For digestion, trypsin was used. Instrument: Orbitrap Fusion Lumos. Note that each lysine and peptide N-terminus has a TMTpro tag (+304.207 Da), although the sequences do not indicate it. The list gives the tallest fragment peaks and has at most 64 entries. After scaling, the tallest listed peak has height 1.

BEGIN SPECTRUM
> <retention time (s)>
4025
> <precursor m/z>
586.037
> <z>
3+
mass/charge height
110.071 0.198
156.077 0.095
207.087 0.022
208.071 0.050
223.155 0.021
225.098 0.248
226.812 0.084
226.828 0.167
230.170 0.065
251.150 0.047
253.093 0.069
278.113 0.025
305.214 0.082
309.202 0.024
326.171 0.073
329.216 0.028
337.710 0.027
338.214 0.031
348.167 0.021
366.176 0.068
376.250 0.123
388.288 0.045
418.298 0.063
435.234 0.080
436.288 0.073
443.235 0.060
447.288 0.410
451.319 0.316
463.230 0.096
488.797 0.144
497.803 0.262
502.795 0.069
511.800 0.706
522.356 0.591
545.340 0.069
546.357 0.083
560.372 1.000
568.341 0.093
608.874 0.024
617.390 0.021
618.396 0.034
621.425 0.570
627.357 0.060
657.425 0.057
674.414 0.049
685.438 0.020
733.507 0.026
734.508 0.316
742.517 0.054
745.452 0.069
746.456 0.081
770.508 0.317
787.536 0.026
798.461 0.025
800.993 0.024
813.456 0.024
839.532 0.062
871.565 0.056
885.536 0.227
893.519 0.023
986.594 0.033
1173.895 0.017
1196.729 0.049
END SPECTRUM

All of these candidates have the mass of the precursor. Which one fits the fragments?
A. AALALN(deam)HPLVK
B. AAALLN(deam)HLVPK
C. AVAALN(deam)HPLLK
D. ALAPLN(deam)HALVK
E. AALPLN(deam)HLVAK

E
Counting the matched b and y ions gives 5 for A, 3 for B, 4 for C, 12 for D and 16 for E.

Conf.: almost certain, 99%
Peak labels: 560.372 (b3) | 511.800 (b7++) | 522.356 (y2) | 621.425 (y3) | 447.288 (b2) | 770.508 (b5) | 734.508 (y4) | 451.319 (y1) | 225.098 (internal N(deam)H-CO) | 885.536 (b6) | 110.071 (immonium H) | 376.250 (b1) | 463.230 (internal PLN(deam)H) | 568.341 (b8++) | 305.214 (cleaved tag) | 436.288 (y5++) | 326.171 (internal PLN(deam)) | 253.093 (internal N(deam)H) | 502.795 (b7-H2O++) | 366.176 (internal LN(deam)H) | 657.425 (b4) | 871.565 (y5) | 742.517 (a5) | 1196.729 (y8) | 251.150 (internal HL) | 986.594 (y6) | 608.874 (b9-H2O++) | 223.155 (internal HL-CO)